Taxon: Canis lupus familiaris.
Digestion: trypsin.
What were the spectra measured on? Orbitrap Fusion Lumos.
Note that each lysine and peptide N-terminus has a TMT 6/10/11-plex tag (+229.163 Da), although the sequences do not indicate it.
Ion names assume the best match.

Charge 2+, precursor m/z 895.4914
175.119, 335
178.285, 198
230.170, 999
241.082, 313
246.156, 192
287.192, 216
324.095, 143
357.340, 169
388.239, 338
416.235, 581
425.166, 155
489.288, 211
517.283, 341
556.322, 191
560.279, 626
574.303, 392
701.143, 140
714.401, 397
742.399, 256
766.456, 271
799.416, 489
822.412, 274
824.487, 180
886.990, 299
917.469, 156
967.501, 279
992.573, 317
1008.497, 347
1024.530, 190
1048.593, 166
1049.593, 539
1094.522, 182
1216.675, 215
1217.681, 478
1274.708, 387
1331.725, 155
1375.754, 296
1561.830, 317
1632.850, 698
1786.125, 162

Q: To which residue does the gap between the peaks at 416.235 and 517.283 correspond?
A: Gap: 101.048 | Match: threonine (T) | Residue mass: 101.048

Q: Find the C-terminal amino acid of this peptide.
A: Arginine (R).

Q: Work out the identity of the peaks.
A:
- 175.119: y1 +R
- 246.156: y2 +A
- 556.322: y6
- 766.456: y8 +PI
- 1048.593: y12
- 1216.675: y14 +PA
- 287.192: b1 +G
- 416.235: b2 +E
- 517.283: b3 +T
- 574.303: b4 +G
- 742.399: b6 +PA
- 799.416: b7 +G
- 967.501: b9 +PA
- 1024.530: b10 +G
- 388.239: a2
- 489.288: a3
- 714.401: a6
- 230.170: intact tag

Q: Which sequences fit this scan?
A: GETGPAGPAGPIGPVGAR
Match probability: 99%
Next best: -

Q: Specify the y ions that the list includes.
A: y1, y2, y6, y8, y12 and y14.